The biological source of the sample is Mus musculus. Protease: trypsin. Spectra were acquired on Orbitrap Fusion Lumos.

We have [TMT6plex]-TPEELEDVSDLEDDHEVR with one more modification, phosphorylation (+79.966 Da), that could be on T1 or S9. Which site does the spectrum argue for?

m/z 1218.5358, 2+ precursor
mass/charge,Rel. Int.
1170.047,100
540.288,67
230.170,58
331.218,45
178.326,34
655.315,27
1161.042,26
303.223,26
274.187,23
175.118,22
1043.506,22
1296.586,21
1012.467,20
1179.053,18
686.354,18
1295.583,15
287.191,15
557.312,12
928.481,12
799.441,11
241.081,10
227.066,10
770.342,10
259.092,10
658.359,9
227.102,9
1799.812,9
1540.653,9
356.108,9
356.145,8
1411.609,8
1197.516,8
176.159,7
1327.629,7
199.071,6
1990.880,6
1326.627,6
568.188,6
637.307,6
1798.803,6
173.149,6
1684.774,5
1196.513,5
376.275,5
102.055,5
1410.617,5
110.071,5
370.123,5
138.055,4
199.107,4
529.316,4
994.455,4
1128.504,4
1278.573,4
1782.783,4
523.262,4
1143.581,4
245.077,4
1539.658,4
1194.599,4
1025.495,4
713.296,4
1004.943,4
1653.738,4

There is a fit between b1 at 331.218, b4 at 686.354 and b7 at 1043.506 and S9, and none between b1 at 331.218, b4 at 686.354 and b7 at 1043.506 and T1. The peptide is [TMT6plex]-TPEELEDVS[Phospho]DLEDDHEVR, with the modification on S9.

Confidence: secure
Identified fragments: Imm-E at 102.055, Imm-H at 110.071, y1 at 175.118, int(PE-CO) at 199.107, int(ED-H2O) at 227.066, int(PE) at 227.102, whole tag at 230.170, int(EE-H2O) at 241.081, int(ED) at 245.077, int(EE) at 259.092, y2 at 274.187, a1 at 303.223, b1 at 331.218, int(PEE) at 356.145, y4-NH3 at 523.262, a3 at 529.316, y4 at 540.288, b3 at 557.312, y5-H2O at 637.307, y5 at 655.315, a4 at 658.359, b4 at 686.354, int(PEELED) at 713.296, y6 at 770.342, b5 at 799.441, b6 at 928.481, y8-H2O at 994.455, y8 at 1012.467, b7-H2O at 1025.495, b7 at 1043.506, y10-H3PO4 at 1196.513, y10-H3PO4 iso1 at 1197.516, y11-H3PO4 at 1295.583, y11-H3PO4 iso1 at 1296.586, b10-H3PO4 at 1326.627, b10-H3PO4 iso1 at 1327.629, y12-H3PO4 at 1410.617, y13-H3PO4 at 1539.658, b14-H3PO4 at 1798.803, b14-H3PO4 iso1 at 1799.812